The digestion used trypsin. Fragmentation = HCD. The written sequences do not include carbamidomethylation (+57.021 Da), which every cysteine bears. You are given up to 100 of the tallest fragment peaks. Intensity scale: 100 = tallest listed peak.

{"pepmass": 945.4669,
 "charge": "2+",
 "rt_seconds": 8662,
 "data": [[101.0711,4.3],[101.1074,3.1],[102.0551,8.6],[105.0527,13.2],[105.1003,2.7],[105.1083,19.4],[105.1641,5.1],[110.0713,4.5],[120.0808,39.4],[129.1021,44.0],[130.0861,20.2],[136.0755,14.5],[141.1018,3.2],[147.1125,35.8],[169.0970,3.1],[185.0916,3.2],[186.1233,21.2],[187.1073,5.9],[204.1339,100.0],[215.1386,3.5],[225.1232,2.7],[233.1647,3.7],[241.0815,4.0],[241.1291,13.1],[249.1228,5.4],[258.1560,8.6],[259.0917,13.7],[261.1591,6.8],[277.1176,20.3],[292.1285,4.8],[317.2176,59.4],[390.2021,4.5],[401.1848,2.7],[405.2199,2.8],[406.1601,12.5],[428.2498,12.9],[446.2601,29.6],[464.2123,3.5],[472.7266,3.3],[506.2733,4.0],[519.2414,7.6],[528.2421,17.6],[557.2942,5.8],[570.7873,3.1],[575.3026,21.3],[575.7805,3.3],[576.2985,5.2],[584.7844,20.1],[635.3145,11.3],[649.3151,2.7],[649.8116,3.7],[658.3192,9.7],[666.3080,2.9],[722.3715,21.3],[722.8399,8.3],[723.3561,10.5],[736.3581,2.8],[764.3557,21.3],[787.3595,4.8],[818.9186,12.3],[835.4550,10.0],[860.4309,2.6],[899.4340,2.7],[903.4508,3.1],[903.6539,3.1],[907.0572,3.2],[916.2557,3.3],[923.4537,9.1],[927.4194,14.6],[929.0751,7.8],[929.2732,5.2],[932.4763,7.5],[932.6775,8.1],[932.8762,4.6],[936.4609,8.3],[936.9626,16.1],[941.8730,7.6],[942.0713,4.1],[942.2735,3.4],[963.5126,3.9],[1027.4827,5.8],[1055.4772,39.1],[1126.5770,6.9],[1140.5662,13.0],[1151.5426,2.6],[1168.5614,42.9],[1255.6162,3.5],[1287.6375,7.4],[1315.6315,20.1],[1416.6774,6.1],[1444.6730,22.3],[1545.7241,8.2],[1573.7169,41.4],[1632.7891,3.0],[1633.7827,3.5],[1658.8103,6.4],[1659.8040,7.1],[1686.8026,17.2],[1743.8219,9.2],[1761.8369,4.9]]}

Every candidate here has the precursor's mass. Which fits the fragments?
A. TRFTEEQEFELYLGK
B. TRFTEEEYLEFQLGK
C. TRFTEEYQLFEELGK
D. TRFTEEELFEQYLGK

C = TRFTEEYQLFEELGK.

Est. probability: 0.99
Peak identities: Imm-Q = 101.0711; Imm-K = 101.1074; Imm-E = 102.0551; Imm-F = 120.0808; y1-18 = 129.1021; y1-17 = 130.0861; Imm-Y = 136.0755; y1 = 147.1125; y2-18 = 186.1233; y2-17 = 187.1073; y2 = 204.1339; int(LF-28) = 233.1647; int(EE-18) = 241.0815; b2-17 = 241.1291; int(FT) = 249.1228; b2 = 258.1560; int(EE) = 259.0917; int(LF) = 261.1591; int(FE) = 277.1176; int(YQ) = 292.1285; y3 = 317.2176; int(LFE) = 390.2021; b3 = 405.2199; int(FEE) = 406.1601; y4-18 = 428.2498; y4 = 446.2601; b7(2+) = 464.2123; b4 = 506.2733; b8-18(2+) = 519.2414; b8(2+) = 528.2421; y5-18 = 557.2942; y5 = 575.3026; b9-18(2+) = 575.7805; b9(2+) = 584.7844; b5 = 635.3145; b10-18(2+) = 649.3151; b10-17(2+) = 649.8116; b10(2+) = 658.3192; y6 = 722.3715; b11(2+) = 722.8399; a6 = 736.3581; b6 = 764.3557; b12(2+) = 787.3595; y7 = 835.4550; b7 = 927.4194; parent-18(2+) = 936.4609; parent-18(2+) isotope = 936.9626; y8 = 963.5126; a8 = 1027.4827; b8 = 1055.4772; y9 = 1126.5770; a9 = 1140.5662; b9-17 = 1151.5426; b9 = 1168.5614; y10 = 1255.6162; a10 = 1287.6375; b10 = 1315.6315; a11 = 1416.6774; b11 = 1444.6730; a12 = 1545.7241; b12 = 1573.7169; y13 = 1632.7891; y13 isotope = 1633.7827; a13 = 1658.8103; a13 isotope = 1659.8040; b13 = 1686.8026; b14 = 1743.8219